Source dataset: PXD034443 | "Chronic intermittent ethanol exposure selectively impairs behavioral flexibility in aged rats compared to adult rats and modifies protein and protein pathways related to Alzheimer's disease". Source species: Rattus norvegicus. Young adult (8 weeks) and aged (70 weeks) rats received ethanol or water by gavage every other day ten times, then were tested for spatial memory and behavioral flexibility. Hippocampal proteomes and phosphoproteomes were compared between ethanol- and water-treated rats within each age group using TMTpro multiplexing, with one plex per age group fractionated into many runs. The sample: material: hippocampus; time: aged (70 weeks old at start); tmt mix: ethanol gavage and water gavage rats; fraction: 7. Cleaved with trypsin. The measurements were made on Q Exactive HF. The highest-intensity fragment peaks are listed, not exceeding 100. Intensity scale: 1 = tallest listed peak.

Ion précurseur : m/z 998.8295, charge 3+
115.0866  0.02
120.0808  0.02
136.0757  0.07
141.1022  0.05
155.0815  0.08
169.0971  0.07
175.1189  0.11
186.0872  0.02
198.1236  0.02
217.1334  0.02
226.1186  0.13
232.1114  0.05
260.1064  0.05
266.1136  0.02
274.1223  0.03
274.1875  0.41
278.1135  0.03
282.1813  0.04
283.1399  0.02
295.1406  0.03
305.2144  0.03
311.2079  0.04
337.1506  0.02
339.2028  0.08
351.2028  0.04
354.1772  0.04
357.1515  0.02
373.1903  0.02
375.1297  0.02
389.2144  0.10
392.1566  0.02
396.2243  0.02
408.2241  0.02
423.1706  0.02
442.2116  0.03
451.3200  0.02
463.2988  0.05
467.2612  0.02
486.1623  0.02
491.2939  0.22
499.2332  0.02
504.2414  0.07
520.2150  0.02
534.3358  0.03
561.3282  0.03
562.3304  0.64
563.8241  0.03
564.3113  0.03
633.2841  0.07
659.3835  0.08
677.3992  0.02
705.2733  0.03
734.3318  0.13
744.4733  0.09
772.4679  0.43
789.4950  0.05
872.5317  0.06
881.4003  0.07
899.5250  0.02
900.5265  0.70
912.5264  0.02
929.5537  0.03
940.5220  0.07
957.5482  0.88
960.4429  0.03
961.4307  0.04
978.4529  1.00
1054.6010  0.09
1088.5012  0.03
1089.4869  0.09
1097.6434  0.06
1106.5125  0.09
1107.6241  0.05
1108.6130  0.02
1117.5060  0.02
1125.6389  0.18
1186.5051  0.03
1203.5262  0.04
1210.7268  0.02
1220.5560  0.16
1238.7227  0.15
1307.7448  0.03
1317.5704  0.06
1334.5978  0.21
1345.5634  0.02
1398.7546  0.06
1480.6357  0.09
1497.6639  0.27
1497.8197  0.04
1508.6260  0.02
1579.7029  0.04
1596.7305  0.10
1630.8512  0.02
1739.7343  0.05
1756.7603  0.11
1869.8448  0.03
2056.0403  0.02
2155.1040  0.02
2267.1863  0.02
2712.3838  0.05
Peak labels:
175.1189	y1
274.1875	y2
389.2144	y3
504.2414	y4
633.2841	y5
734.3318	y6
881.4003	y7
978.4529	y8
1106.5125	y9
1220.5560	y10
1334.5978	y11
1497.6639	y12
1596.7305	y13
1756.7603	y14
1869.8448	y15
491.2939	b1
562.3304	b2
659.3835	b3
772.4679	b4
900.5265	b5
957.5482	b6
1054.6010	b7
1125.6389	b8
1238.7227	b9
1398.7546	b10
1497.8197	b11
960.4429	y8-H2O
961.4307	y8-NH3
1088.5012	y9-H2O
1089.4869	y9-NH3
1203.5262	y10-NH3
1317.5704	y11-NH3
1480.6357	y12-NH3
1579.7029	y13-NH3
1739.7343	y14-NH3
940.5220	b6-NH3
1107.6241	b8-H2O
1108.6130	b8-NH3
463.2988	a1
534.3358	a2
744.4733	a4
872.5317	a5
929.5537	a6
1097.6434	a8
1210.7268	a9
141.1022	internal-AP-CO
155.0815	internal-GP
169.0971	internal-AP
186.0872	internal-QG
198.1236	internal-QP-CO
226.1186	internal-QP
232.1114	internal-C[Carbamidomethyl]V-CO
260.1064	internal-C[Carbamidomethyl]V
274.1223	internal-LC[Carbamidomethyl]
278.1135	internal-YN
282.1813	internal-APL
283.1399	internal-QGP
339.2028	internal-PLQ
354.1772	internal-QGPA
357.1515	internal-NNQ
373.1903	internal-LC[Carbamidomethyl]V
392.1566	internal-YNN
396.2243	internal-PLQG
423.1706	internal-C[Carbamidomethyl]VY
442.2116	internal-PALC[Carbamidomethyl]
520.2150	internal-YNNQ
564.3113	internal-PLQGPA
705.2733	internal-PFTEDD
120.0808	imm F
136.0757	imm Y
305.2144	tag ion
What it could be:
  [TMTpro]-WAPLQGPALC[Carbamidomethyl]VYNNQPFTEDDVR (prob. 99%)
PTMs: a TMTpro tag on the N-terminus and carbamidomethylation on C10; Molecular formula: C128[13C]7H201N33[15N]2O40S; Precursor mass error: +0.0 ppm; Intensity explained: 92%; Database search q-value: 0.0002; Order not fixed by the main ion series: none